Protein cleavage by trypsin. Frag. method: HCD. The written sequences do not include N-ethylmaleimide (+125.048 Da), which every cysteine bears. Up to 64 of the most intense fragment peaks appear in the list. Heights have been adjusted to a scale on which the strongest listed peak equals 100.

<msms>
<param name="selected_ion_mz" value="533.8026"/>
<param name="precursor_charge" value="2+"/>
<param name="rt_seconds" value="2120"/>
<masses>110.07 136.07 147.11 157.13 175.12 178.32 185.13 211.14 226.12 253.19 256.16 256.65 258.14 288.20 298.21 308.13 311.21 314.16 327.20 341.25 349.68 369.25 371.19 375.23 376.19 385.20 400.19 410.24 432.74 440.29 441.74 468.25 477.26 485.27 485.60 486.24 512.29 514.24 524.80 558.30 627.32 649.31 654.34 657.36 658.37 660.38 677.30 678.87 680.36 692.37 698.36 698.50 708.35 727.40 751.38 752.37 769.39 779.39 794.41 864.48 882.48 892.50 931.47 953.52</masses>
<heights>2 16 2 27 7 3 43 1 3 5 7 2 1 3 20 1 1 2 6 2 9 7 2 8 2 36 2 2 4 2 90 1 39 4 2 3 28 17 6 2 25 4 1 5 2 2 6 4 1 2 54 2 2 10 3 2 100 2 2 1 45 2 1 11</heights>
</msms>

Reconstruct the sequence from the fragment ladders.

In neutral form, the 2+ precursor at m/z 533.8026 has a mass of 1065.591 Da.

Stepping through the y ions from the C-terminus, beginning from water plus a proton (19.018):
y1 175.12: +156.10 = R
y2 288.20: +113.08 = L/I
y3 375.23: +87.03 = S
y4 512.29: +137.06 = H
y5 627.32: +115.03 = D
y6 698.36: +71.04 = A
y7 769.39: +71.03 = A
y8 882.48: +113.09 = L/I
y9 953.52: +71.04 = A
What remains between the final y ion and the whole peptide (MH+)? 113.08 = L/I

From a start of one proton (1.007), the b ions read from the N-terminal end:
b2 185.13: +184.12 = possibly A + L/I
b3 298.21: +113.08 = L/I
b4 369.25: +71.04 = A
b5 440.29: +71.04 = A
b7 692.37: +252.08 = possibly D + H
The whole peptide (MH+ - H2O) lies 356.22 above the last b ion, matching a gap that this step does not resolve

The spectrum is assigned to LAIAADHSLR, calculated mass 1065.593 Da. Telling L from I takes more than these masses.

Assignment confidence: 99%
Ions assigned: 769.39 (y7), 441.74 (y8 2+), 698.36 (y6), 882.48 (y8), 185.13 (b2), 477.26 (y9 2+), 385.20 (y7 2+), 512.29 (y4), 157.13 (a2), 627.32 (y5), 298.21 (b3), 953.52 (y9), 349.68 (y6 2+), 375.23 (y3), 175.12 (y1), 256.16 (int AIA), 369.25 (b4), 524.80 (prec-H2O 2+), 327.20 (int AIAA), 432.74 (y8-H2O 2+), 751.38 (y7-H2O), 288.20 (y2), 341.25 (a4), 110.07 (immonium H), 371.19 (int IAAD), 692.37 (b7), 314.16 (y5 2+), 440.29 (b5), 752.37 (y7-NH3), 376.19 (y7-H2O 2+), 468.25 (y9-H2O 2+)